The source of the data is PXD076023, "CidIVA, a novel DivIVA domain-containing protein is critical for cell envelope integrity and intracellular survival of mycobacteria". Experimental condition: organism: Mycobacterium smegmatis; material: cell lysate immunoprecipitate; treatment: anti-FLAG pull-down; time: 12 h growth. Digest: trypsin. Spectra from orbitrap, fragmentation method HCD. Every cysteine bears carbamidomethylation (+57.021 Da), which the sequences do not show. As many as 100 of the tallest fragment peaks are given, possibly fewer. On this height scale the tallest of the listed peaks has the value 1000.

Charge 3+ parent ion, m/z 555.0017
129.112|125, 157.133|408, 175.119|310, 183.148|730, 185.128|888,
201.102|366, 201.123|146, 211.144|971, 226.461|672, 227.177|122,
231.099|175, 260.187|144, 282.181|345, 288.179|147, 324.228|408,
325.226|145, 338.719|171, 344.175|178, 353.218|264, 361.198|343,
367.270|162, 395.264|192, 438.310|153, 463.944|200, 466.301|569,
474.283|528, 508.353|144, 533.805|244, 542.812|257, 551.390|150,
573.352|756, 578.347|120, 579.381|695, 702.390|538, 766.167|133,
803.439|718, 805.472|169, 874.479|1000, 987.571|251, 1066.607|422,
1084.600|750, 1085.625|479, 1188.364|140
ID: LAAPLLPLATEVIWR
ID confidence: 98%
Mods: none
Molecular formula: C80H131N19O19
Mass error: -2.2 ppm
Matched intensity: 80%
Backbone bonds with an ion: 12 of 14
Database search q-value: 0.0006
Assignments: 175.119 is y1 | 361.198 is y2 | 474.283 is y3 | 573.352 is y4 | 702.390 is y5 | 803.439 is y6 | 874.479 is y7 | 987.571 is y8 | 1084.600 is y9 | 542.812 is y9^2 | 185.128 is b2 | 353.218 is b4 | 466.301 is b5 | 579.381 is b6 | 344.175 is y2-NH3 | 1066.607 is y9-H2O | 533.805 is y9-H2O^2 | 157.133 is a2 | 325.226 is a4 | 438.310 is a5 | 551.390 is a6 | 183.148 is PL-CO internal | 211.144 is PL internal | 227.177 is LL internal | 231.099 is TE internal | 282.181 is APL internal | 324.228 is PLL internal | 395.264 is APLL internal | 129.112 is R immonium